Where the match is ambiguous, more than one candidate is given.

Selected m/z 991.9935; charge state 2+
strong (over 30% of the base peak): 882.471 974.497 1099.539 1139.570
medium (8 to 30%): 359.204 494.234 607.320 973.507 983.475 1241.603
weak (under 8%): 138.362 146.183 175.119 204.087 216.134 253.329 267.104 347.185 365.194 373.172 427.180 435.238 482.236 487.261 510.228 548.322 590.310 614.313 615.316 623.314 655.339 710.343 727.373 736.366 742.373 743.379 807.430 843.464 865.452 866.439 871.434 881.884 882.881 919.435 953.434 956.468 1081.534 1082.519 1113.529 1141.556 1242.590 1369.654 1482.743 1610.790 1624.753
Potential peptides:
1. KEDQLQQQNQQQQPSR, 90%
PTMs: none | Formula: C79H131N29O31 | Theoretical neutral mass: 1981.9566 Da | Measured neutral mass: 1981.972 Da | Stretches of unproven order: K1-D3, Q8-N9, P14-S15
Peaks accounted for: y1 175.119, y3 359.204, y4 487.261, y5 615.316, y6 743.379, y7 871.434, y9 1113.529, y10 1241.603, y11 1369.654, y12 1482.743, y13 1610.790, b3 373.172, b5 614.313, b6 742.373, b13 1624.753, y15-17^2 919.435, parent-17^2 983.475, int(QQQP) 482.236

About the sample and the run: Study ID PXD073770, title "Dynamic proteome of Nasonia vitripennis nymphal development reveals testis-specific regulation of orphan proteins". Taxonomy: Nasonia vitripennis. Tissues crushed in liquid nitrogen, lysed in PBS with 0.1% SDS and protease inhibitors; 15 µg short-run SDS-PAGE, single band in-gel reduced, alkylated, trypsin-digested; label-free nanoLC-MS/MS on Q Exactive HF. Digestion of the proteins employed trypsin. Instrument = Q Exactive HF.